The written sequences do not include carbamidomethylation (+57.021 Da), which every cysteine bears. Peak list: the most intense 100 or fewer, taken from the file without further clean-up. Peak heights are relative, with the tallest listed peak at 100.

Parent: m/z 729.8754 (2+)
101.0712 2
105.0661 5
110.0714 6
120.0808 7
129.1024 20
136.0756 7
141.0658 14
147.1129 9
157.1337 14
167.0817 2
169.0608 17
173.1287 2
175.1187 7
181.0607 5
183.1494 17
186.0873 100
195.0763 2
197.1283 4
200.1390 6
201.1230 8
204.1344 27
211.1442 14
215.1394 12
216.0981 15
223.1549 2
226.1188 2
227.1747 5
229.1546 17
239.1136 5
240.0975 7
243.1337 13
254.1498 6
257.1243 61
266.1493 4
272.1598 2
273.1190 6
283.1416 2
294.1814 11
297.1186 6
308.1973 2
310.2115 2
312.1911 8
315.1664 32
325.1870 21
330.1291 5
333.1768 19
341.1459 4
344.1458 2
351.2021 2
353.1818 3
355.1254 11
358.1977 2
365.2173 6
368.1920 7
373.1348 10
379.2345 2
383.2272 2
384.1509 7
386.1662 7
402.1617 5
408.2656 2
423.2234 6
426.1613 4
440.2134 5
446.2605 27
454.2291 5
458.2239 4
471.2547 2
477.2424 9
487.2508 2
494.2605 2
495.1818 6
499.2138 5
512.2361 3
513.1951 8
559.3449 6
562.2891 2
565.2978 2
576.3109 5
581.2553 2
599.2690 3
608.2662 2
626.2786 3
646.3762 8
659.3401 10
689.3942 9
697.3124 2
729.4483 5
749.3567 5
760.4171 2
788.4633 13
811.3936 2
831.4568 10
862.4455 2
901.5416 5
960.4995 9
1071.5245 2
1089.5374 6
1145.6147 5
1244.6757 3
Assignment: ANALEEANSIIEGK
Chance of being right: 99%
Formula: C61H103N17O24
Theoretical neutral mass: 1457.7362 Da
Precursor error: +0.0 ppm
Intensity explained: 50%
Bond coverage: 12 of 13
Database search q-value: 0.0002
Measured neutral mass: 1457.736 Da
Fragment ions: 147.1129 is y1, 204.1344 is y2, 333.1768 is y3, 446.2605 is y4, 559.3449 is y5, 646.3762 is y6, 760.4171 is y7, 831.4568 is y8, 960.4995 is y9, 1089.5374 is y10, 186.0873 is b2, 257.1243 is b3, 129.1024 is y1-H2O, 315.1664 is y3-H2O, 1071.5245 is y10-H2O, 169.0608 is b2-NH3, 239.1136 is b3-H2O, 240.0975 is b3-NH3, 353.1818 is b4-NH3, 173.1287 is int SI-CO, 201.1230 is int SI, 215.1394 is int LE-CO, 227.1747 is int II, 243.1337 is int LE, 273.1190 is int ANS, 330.1291 is int EEA, 402.1617 is int EANS

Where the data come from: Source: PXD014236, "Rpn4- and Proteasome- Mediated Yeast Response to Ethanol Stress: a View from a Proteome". organism=Saccharomyces cerevisiae. Conditions of this sample: medium: YPD. For digestion, trypsin was used. Acquired on Q Exactive HF.